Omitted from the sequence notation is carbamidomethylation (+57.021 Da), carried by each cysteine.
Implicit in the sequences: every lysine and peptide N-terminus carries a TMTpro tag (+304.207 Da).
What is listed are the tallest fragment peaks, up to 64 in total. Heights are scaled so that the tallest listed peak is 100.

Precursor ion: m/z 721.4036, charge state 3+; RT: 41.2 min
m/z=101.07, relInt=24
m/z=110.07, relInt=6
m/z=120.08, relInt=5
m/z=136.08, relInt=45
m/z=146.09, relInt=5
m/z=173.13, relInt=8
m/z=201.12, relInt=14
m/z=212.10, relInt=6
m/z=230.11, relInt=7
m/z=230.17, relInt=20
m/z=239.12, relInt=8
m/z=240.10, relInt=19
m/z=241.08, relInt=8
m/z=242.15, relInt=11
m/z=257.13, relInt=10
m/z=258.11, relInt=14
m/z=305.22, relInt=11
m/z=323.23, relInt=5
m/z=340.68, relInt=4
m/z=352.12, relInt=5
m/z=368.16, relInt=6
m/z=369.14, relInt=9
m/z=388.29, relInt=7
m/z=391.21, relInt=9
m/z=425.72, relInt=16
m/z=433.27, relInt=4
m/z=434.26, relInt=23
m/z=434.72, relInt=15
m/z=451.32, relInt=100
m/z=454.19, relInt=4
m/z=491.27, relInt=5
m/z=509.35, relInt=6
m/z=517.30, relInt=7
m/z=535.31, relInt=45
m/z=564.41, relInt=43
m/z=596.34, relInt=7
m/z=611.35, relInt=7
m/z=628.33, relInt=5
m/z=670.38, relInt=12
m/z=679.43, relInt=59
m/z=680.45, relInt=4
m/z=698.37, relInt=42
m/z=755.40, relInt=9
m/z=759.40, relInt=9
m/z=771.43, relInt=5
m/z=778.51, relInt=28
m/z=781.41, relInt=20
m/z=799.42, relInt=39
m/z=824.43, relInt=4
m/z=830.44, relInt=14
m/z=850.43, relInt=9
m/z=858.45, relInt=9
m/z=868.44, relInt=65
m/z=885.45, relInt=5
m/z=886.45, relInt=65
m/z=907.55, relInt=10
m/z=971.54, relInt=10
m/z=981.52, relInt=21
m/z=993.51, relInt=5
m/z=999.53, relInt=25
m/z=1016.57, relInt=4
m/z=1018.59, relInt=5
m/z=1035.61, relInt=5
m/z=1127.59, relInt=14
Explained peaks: 451.32 y1 +K | 564.41 y2 +I | 679.43 y3 +D | 778.51 y4 +V | 907.55 y5 +E | 1035.61 y6 +Q | 434.26 b1 +E | 535.31 b2 +T | 698.37 b3 +Y | 799.42 b4 +T | 886.45 b5 +S | 999.53 b6 +L | 1127.59 b7 +Q | 1018.59 y6-NH3 | 517.30 b2-H2O | 781.41 b4-H2O | 868.44 b5-H2O | 981.52 b6-H2O | 670.38 a3 | 771.43 a4 | 858.45 a5 | 971.54 a6 | 173.13 internal-SL-CO | 201.12 internal-SL | 230.11 internal-QE-CO | 240.10 internal-QE-H2O | 242.15 internal-LQ | 257.13 internal-QQ | 258.11 internal-QE | 101.07 Q immonium | 136.08 Y immonium | 305.22 cleaved tag
Likeliest peptide: ETYTSLQQEVDIK, 99%
Elemental formula: C83[13C]14H158N18[15N]4O32
Theoretical neutral mass: 2161.1764 Da
Intensity explained: 78%
Cleavages seen: 12 of 12
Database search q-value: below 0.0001
Source protein: Kinesin-like protein KIF3B (Kif3b, Q61771)
Order taken from the database: none

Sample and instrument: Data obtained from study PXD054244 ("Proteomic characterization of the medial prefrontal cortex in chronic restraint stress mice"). Derived from Mus musculus. The sample: material: medial prefrontal cortex. Peptides were produced with trypsin as the protease. The experiment used Orbitrap Fusion Lumos as its mass spectrometer.